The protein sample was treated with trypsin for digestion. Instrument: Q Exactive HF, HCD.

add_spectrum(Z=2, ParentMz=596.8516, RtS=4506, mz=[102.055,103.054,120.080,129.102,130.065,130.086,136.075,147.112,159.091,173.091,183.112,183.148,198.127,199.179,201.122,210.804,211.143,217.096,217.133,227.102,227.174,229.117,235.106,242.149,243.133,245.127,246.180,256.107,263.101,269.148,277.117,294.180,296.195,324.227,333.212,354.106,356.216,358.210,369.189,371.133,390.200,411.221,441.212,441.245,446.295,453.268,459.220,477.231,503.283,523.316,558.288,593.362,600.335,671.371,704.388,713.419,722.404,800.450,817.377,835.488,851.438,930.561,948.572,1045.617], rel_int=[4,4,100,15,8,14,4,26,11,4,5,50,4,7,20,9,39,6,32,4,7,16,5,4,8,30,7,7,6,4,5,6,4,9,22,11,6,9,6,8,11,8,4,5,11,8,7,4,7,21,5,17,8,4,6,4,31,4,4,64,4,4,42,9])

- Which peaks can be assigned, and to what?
  120.08 -> Imm-F, 835.49 -> y7, 183.15 -> int(PL-CO), 948.57 -> y8, 211.14 -> int(PL), 217.13 -> a2, 722.40 -> y6, 245.13 -> b2, 147.11 -> y1, 333.21 -> y3, 523.32 -> y9²⁺, 201.12 -> int(LS), 593.36 -> y5, 129.10 -> y1-H2O, 130.09 -> y1-NH3, 390.20 -> int(LEF), 446.30 -> y4, 358.21 -> b3, 1045.62 -> y9, 324.23 -> int(PLL), 243.13 -> int(LE), 453.27 -> int(PLLE), 600.34 -> b5, 227.17 -> int(LL), 246.18 -> y2, 199.18 -> int(LL-CO), 503.28 -> int(LLEF), 704.39 -> y6-H2O, 356.22 -> int(LLE), 183.11 -> int(LS-H2O), 277.12 -> int(EF), 102.06 -> Imm-E, 713.42 -> int(PLLEFL), 477.23 -> int(EFLS), 930.56 -> y8-H2O

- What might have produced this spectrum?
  {"FPLLEFLSVK": "very high, 99%"}

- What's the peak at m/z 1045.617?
  m/z 1045.617 = y9; the last 9 residues (PLLEFLSVK), charge 1+.

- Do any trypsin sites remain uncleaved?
  No, none.

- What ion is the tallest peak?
  Peak at m/z 120.080, assigned Imm-F: the immonium ion of phenylalanine.